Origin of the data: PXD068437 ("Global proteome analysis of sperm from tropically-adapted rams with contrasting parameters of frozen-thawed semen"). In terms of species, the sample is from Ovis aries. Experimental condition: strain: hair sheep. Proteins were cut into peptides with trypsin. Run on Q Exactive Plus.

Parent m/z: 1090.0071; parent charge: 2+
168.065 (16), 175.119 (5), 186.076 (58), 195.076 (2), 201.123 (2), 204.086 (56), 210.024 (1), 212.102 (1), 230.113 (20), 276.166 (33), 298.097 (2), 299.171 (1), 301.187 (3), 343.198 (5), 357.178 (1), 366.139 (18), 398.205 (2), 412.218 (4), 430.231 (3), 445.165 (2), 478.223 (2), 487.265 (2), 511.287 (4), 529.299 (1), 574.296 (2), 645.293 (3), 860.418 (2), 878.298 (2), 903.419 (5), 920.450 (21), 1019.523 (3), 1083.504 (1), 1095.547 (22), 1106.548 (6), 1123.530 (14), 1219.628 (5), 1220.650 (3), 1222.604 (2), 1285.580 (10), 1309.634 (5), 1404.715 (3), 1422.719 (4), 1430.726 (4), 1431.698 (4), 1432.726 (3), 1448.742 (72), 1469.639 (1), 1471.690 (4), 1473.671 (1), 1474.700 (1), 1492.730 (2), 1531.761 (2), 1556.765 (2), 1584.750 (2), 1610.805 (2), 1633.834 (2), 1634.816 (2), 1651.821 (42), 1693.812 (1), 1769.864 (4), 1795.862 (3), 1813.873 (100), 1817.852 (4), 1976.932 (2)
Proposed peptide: TQISVPTMLSDTR with O-linked sugar of composition HexNAc2Hex2 (+730.264 Da) (unlocalised)
Confidence: good, 90%
Other candidates: n/a
Observed mass: 2178.000 Da
Peak identities: 1448.742 (Y0) | 186.076 (HexNAc-H2O oxonium) | 204.086 (HexNAc oxonium) | 1651.821 (Y1) | 276.166 (y2) | 920.450 (y8) | 230.113 (b2) | 366.139 (HexHexNAc oxonium) | 168.065 (HexNAc-2H2O oxonium) | 1106.548 (y10) | 1219.628 (y11) | 343.198 (b3) | 175.119 (y1) | 903.419 (y8-17) | 412.218 (b4-18) | 511.287 (b5-18) | 645.293 (int. PTMLSD) | 430.231 (b4) | 1019.523 (y9) | 478.223 (y4) | 201.123 (int. IS) | 212.102 (b2-18) | 529.299 (b5)